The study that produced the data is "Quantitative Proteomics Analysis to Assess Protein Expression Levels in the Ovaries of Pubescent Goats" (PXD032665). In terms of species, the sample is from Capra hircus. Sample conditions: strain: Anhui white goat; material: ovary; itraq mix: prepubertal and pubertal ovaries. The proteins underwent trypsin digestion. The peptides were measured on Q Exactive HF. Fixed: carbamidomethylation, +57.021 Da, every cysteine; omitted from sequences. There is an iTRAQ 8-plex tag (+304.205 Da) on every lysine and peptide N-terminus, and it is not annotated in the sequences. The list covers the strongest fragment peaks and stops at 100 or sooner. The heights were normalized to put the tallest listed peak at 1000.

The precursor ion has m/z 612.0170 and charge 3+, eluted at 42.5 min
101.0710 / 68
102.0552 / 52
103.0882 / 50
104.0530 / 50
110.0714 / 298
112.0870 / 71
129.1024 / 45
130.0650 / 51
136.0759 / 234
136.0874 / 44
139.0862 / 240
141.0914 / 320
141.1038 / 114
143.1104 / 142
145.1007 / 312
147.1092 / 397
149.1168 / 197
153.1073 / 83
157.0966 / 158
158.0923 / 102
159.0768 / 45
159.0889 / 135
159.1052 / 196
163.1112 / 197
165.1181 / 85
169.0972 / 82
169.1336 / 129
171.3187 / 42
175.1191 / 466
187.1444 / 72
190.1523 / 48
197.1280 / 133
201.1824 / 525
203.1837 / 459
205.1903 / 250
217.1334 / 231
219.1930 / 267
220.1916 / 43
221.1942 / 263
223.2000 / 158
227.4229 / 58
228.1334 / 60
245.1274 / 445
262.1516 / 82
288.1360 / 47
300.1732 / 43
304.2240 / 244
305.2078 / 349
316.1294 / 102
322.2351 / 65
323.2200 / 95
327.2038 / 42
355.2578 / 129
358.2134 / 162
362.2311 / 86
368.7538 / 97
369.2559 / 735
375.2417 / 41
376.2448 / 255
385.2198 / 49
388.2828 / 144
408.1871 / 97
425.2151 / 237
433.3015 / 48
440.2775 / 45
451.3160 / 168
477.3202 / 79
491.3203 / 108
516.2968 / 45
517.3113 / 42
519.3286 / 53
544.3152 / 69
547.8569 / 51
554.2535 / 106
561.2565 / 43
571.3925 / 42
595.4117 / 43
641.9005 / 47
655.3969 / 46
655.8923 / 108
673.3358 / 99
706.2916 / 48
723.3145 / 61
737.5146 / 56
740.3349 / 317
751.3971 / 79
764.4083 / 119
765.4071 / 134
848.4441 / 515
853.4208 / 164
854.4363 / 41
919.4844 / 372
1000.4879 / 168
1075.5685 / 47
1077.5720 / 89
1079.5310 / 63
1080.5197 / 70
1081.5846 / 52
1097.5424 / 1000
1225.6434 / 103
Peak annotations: y1 at 175.1191 | y2 at 262.1516 | y3 at 425.2151 | y4 at 554.2535 | y5 at 740.3349 | y6 at 853.4208 | y7 at 1000.4879 | y8 at 1097.5424 | b1 at 737.5146 | b1++ at 369.2559 | b3++ at 491.3203 | b4++ at 547.8569 | y1-NH3 at 158.0923 | y2-NH3 at 245.1274 | y3-NH3 at 408.1871 | y5-NH3 at 723.3145 | y8-H2O at 1079.5310 | y8-NH3 at 1080.5197 | int(PFI) at 358.2134 | int(PFIWE) at 673.3358 | imm(E) at 102.0552 | imm(R-NH3) at 112.0870 | imm(Y) at 136.0759 | imm(W) at 159.0889
Interpretation: KPFIWEYSR
Assignment confidence: very high, 99%
Modified residues: only the fixed ones
Precursor error: -5.8 ppm
Share of listed intensity explained: 33%
Cleavages seen: 8 of 8
Protein: Bifunctional glutamate/proline--tRNA ligase (EPRS1, A0A452FIH7)
Position in protein: 417-425
Species: Capra hircus
Order not fixed by the main ion series: none